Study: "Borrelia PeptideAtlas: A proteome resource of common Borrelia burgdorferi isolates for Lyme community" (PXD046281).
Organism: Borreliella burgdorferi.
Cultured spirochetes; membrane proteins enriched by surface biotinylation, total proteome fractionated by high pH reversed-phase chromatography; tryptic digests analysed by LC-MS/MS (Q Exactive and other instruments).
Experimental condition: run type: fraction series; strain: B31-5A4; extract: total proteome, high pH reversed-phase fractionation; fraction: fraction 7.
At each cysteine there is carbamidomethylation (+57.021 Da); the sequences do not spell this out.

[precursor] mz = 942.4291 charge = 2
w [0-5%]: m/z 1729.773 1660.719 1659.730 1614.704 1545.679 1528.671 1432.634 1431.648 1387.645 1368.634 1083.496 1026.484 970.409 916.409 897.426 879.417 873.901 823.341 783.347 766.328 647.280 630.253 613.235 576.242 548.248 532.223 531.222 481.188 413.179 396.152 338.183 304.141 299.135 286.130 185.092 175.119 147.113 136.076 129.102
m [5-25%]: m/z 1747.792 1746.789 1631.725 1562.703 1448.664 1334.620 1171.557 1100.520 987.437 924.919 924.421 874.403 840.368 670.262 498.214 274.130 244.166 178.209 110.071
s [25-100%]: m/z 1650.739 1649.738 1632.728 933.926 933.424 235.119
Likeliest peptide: HPSNNYALFGLGDCYR [confident]
Elemental formula: C83H118N24O25S
Mass error: +0.8 ppm
Order not fixed by the main ion series: none
Annotation:
- 175.119: y1
- 338.183: y2
- 498.214: y3
- 613.235: y4
- 670.262: y5
- 783.347: y6
- 840.368: y7
- 987.437: y8
- 1100.520: y9
- 1171.557: y10
- 1334.620: y11
- 1448.664: y12
- 1562.703: y13
- 1649.738: y14
- 1746.789: y15
- 873.901: y15^2
- 235.119: b2
- 897.426: b8
- 481.188: y3-NH3
- 823.341: y7-NH3
- 970.409: y8-NH3
- 1431.648: y12-NH3
- 1545.679: y13-NH3
- 1631.725: y14-H2O
- 1729.773: y15-NH3
- 304.141: b3-H2O
- 532.223: b5-H2O
- 766.328: b7-H2O
- 879.417: b8-H2O
- 1026.484: b9-H2O
- 1083.496: b10-H2O
- 1368.634: b13-H2O
- 1528.671: b14-H2O
- 933.424: prec-H2O^2
- 185.092: int PS
- 299.135: int PSN
- 413.179: int PSNN
- 576.242: int PSNNY
- 647.280: int PSNNYA
- 110.071: immonium H
- 136.076: immonium Y
- 874.403: y15^2 13C
- 933.926: prec-H2O^2 13C
- 1432.634: y12-NH3 13C
- 1632.728: y14-H2O 13C
- 1650.739: y14 13C
- 1747.792: y15 13C